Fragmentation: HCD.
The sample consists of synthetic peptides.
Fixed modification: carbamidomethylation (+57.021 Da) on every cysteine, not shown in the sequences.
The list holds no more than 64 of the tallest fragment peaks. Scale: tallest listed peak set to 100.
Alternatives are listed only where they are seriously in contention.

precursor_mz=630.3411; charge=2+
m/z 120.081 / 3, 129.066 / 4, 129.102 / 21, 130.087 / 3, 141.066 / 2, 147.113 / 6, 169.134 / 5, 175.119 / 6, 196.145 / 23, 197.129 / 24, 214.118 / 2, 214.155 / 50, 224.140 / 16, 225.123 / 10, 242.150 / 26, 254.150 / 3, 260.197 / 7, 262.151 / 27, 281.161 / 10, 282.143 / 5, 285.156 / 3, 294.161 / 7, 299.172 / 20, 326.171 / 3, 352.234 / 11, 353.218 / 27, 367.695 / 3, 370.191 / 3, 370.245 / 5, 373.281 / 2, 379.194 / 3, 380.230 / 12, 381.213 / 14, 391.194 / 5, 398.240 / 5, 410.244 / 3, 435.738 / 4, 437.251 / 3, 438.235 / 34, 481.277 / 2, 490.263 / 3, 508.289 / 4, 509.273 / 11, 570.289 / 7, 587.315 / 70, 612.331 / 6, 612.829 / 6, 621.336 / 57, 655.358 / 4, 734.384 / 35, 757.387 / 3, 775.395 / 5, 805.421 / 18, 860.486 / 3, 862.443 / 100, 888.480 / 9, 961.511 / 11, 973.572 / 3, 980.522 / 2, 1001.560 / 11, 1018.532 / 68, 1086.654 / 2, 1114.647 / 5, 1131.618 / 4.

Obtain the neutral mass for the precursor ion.
From (m/z − 1.00728) × 2 we get 1258.668 Da.

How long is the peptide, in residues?
The peptide has 12 residues.

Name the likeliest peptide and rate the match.
QLGVGAFPVESR
Match probability: 0.99

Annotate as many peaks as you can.
- 175.12: y1
- 262.15: y2
- 391.19: y3
- 490.26: y4
- 587.32: y5
- 734.38: y6
- 367.70: y6++
- 805.42: y7
- 862.44: y8
- 961.51: y9
- 1018.53: y10
- 1131.62: y11
- 242.15: b2
- 299.17: b3
- 398.24: b4
- 570.29: y5-NH3
- 224.14: b2-H2O
- 225.12: b2-NH3
- 281.16: b3-H2O
- 282.14: b3-NH3
- 380.23: b4-H2O
- 381.21: b4-NH3
- 437.25: b5-H2O
- 438.24: b5-NH3
- 508.29: b6-H2O
- 509.27: b6-NH3
- 655.36: b7-H2O
- 980.52: b10-H2O
- 214.16: a2
- 370.25: a4
- 621.34: precursor-H2O++
- 129.07: int(GA)
- 169.13: int(PV-CO)
- 197.13: int(PV)
- 214.12: int(GVG)
- 285.16: int(GVGA)
- 326.17: int(PVE)
- 120.08: imm F